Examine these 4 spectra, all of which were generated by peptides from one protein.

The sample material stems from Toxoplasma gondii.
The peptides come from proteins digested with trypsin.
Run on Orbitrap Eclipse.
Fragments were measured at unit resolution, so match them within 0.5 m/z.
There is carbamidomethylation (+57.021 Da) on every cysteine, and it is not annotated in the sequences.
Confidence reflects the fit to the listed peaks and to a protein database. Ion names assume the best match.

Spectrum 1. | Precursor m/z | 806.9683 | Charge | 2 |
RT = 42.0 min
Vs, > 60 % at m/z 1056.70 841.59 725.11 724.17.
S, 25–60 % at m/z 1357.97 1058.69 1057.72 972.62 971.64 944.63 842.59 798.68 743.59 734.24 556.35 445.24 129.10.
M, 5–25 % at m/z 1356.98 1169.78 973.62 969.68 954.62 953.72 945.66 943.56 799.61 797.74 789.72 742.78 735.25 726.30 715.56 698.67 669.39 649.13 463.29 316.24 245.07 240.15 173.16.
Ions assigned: 1057.72 [y9], 129.10 [y1-H2O], 944.63 [y8], 734.24 [b13++ or y13-H2O++], 556.35 [b5], 1058.69 [y9 isotope], 945.66 [y8 isotope], 240.15 [b2-NH3], 649.13 [b11++], 1356.98 [y12], 698.67 [b12++], 669.39 [b6]
Suggested sequence: KQEAVIQELKEVAK (secure)

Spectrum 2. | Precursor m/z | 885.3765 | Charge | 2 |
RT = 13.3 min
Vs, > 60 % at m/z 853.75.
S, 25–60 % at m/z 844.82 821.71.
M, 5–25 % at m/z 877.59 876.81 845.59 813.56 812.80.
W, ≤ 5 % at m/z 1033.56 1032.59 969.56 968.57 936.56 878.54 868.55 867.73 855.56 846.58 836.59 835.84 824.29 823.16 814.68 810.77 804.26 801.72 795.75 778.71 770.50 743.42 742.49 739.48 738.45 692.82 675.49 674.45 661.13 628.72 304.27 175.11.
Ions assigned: 821.71 [y13++], 876.81 [p-H2O++], 812.80 [y13-H2O++], 738.45 [y6], 304.27 [y2], 1032.59 [b8], 175.11 [y1], 770.50 [b6], 742.49 [a6], 739.48 [y6 isotope], 1033.56 [b8 isotope]
Suggested sequence: QQELRDM(+15.99)DSAM(+15.99)EER (secure)

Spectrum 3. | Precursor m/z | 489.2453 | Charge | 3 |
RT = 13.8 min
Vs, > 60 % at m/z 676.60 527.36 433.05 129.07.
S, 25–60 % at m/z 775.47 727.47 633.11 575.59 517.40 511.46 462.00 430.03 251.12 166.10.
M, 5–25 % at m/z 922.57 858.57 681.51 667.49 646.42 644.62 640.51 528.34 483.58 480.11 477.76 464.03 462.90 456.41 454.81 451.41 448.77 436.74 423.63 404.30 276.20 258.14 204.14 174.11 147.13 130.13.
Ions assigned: 676.60 [y11++], 129.07 [y1-H2O], 527.36 [b5-NH3], 633.11 [y10++], 462.00 [y7++], 511.46 [y8++], 575.59 [y9++], 517.40 [y4], 775.47 [y6], 451.41 [y11+++], 483.58 [p-H2O+++], 147.13 [y1], 528.34 [b5-NH3 isotope], 646.42 [y5], 404.30 [y3], 174.11 [a2], 667.49 [y11-H2O++], 258.14 [y2-H2O], 922.57 [y7], 276.20 [y2]
Suggested sequence: NSDKVM(+15.99)EELKEK (secure)

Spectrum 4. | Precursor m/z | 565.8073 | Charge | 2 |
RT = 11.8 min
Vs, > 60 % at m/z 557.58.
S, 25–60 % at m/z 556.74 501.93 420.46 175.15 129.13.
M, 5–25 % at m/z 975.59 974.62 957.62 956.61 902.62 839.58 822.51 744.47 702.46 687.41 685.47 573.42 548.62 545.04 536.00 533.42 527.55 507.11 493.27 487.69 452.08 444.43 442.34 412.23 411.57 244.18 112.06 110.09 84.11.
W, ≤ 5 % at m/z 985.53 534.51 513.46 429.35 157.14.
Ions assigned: 420.46 [y6++], 175.15 [y1], 501.93 [y7++], 556.74 [p-H2O++], 956.61 [b7], 411.57 [y6-H2O++], 839.58 [y6], 957.62 [b7 isotope], 822.51 [y6-NH3], 444.43 [y3], 110.09 [immonium H], 573.42 [y4], 702.46 [y5], 687.41 [b5], 685.47 [y5-NH3], 412.23 [b3-NH3], 157.14 [y1-H2O], 985.53 [y7-NH3], 429.35 [b3]
Suggested sequence: KYHEELRR (secure)

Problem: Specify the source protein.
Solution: Microneme protein MIC10 (MIC10, A0A125YLT9).

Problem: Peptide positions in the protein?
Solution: KYHEELRR (91-98), KQEAVIQELKEVAK (109-122), QQELRDMDSAMEER (148-161), NSDKVMEELKEK (179-190).

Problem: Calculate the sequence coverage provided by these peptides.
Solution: They account for 48 of the protein's 198 residues (24%).